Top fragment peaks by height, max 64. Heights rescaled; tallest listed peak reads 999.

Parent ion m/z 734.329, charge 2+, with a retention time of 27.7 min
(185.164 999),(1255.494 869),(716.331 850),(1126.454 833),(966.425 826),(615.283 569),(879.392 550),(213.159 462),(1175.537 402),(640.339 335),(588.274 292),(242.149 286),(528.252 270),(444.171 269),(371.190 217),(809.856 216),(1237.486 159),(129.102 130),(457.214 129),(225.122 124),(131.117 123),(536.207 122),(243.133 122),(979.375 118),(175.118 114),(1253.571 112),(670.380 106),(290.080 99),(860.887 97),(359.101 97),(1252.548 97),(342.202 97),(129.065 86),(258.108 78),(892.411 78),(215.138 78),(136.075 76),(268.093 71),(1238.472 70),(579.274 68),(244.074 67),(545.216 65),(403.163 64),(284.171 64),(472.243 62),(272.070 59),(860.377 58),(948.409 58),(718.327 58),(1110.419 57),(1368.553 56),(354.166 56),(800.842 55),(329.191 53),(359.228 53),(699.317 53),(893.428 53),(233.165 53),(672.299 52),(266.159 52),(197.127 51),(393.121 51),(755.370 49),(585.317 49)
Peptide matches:
#1 VIEC(cam)SYTSAD(-h2o)GQR 85%
#2 something else 15%
Chemical formula: C60H94N18O23S; Calculated monoisotopic mass: 1466.6460 Da; Intensity explained: 62%; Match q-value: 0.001; Protein match: 7-dehydrocholesterol reductase (DHCR7, Q9UBM7); Protein positions: 377-389; Measured neutral mass: 1466.643 Da
Annotated peaks: 175.118 = y1 +R | 457.214 = y4 +D(-h2o)GQ | 528.252 = y5 +A | 615.283 = y6 +S | 716.331 = y7 +T | 879.392 = y8 +Y | 966.425 = y9 +S | 1126.454 = y10 +C(cam) | 1255.494 = y11 +E | 213.159 = b2 +VI | 342.202 = b3 +E | 948.409 = y9-H2O | 1237.486 = y11-H2O | 1238.472 = y11-NH3 | 185.164 = a2 | 215.138 = int IE-CO | 225.122 = int IE-H2O | 243.133 = int IE | 272.070 = int EC(cam)-H2O | 290.080 = int EC(cam) | 403.163 = int IEC(cam) | 136.075 = immonium Y

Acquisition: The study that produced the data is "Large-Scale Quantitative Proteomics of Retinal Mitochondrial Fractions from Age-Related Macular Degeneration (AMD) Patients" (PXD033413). organism=Homo sapiens. Sample details: material: retinal pigment epithelium, organelle-enriched fraction; clinical group: no AMD (Minnesota Grading System stage 1). Proteins were proteolysed with trypsin. These spectra were measured on Orbitrap Fusion Lumos.